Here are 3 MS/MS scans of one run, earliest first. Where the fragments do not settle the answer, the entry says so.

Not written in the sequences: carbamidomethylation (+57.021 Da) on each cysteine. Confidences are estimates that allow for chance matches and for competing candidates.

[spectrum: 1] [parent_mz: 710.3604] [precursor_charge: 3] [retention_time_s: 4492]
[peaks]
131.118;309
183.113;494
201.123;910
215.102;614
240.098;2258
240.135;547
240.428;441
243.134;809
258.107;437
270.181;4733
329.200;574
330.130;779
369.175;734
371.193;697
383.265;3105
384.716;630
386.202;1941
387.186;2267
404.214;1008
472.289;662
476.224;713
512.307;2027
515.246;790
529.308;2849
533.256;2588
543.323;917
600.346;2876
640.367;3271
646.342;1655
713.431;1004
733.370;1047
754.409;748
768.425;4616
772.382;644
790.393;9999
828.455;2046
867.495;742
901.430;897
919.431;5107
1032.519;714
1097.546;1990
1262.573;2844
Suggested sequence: [Formyl]-IKLEQQVDDLEGSLEQEK
How sure: likely
Not ruled out: IK[Formyl]LEQQVDDLEGSLEQEK, unlikely
The site of the modification is ambiguous.
Annotation (best match): int SL-H2O 183.113, int SL 201.123, int VD 215.102, int EQ-H2O 240.098, int LE 243.134, int EQ 258.107, b2+ 270.181, int VDD 330.130, int LEQ 371.193, b3+ 383.265, b6++ 384.716, y3-H2O+ 386.202, y3-NH3+ 387.186, y3+ 404.214, b4+ 512.307, y4-H2O+ 515.246, y4+ 533.256, b5+ 640.367, y5+ 646.342, y6+ 733.370, b6+ 768.425, y7-H2O+ 772.382, y7+ 790.393, b7+ 867.495, y8-H2O+ 901.430, y8+ 919.431, y9+ 1032.519, b9+ 1097.546, y11+ 1262.573

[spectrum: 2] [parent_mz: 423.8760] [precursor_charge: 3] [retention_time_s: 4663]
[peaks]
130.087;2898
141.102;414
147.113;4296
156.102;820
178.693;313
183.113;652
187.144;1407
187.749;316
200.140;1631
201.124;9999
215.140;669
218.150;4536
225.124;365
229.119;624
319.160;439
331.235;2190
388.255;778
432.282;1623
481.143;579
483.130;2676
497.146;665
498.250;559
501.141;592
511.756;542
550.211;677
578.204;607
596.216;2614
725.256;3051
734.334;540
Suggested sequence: DIDDLELTLAK + an aluminium ion in place of three protons (+23.958 Da) (site open)
How sure: probable
Not ruled out: none
Annotation: y1-NH3+ 130.087, y1+ 147.113, int LT-CO 187.144, y2-H2O+ 200.140, a2+ 201.124, int LT 215.140, y2+ 218.150, b2+ 229.119, y3+ 331.235, y4+ 432.282, b4+ 483.130, int D[Cation:Al]DLE 497.146, b5-H2O+ 578.204, b5+ 596.216, b6+ 725.256

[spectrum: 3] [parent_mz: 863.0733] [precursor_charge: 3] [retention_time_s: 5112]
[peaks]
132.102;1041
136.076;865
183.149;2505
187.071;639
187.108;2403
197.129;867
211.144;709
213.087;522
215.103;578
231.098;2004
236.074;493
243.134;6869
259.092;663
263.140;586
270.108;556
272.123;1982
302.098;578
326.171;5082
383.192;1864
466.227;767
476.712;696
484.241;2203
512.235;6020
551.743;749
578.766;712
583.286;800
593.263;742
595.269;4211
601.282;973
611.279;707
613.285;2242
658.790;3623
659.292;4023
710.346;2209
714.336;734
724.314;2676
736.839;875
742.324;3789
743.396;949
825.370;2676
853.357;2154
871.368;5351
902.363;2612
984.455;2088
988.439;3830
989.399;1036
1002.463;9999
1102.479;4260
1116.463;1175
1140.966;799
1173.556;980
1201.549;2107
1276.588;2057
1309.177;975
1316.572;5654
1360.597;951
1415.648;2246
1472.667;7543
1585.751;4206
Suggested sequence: LSSGEHVDYNVDVGIPLDGETEEL
How sure: confident
Not ruled out: none
Matched intensity: 71%; Taxon: Mus musculus
Annotation: y1+ 132.102, imm Y 136.076, int IP-CO 183.149, int GE 187.071, int VD-CO 187.108, int IP 211.144, int ET-H2O 213.087, int VD 215.103, int ET 231.098, y2-H2O+ 243.134, int EE 259.092, int DVG 272.123, int DGE 302.098, int PLD 326.171, int PLDG 383.192, int PLDGE 512.235, b10++ 551.743, a6+ 583.286, b6-H2O+ 593.263, b11++ 601.282, b6+ 611.279, int PLDGET 613.285, b12++ 658.790, y6-H2O+ 659.292, b7+ 710.346, b14++ 736.839, b8+ 825.370, b9+ 988.439, y9+ 1002.463, b10+ 1102.479, a11+ 1173.556, b11+ 1201.549, b12+ 1316.572, b13+ 1415.648, b14+ 1472.667, b15+ 1585.751

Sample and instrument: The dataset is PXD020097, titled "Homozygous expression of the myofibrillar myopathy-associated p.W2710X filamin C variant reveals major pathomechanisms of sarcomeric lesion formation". The sample under study is from Mus musculus. The study examines homozygous knock-in mice carrying the myofibrillar myopathy-associated filamin C p.W2711X truncation to uncover mechanisms of sarcomeric lesion formation. Type I and type II fibers were laser-microdissected from soleus muscle of homozygous and wild-type mice and compared by label-free spectral-counting proteomics. Sample conditions: material: soleus muscle fiber sarcoplasm, laser-microdissected; extract: tryptic digest. Protein digestion was performed with trypsin. Mass spectrometer used: Q Exactive.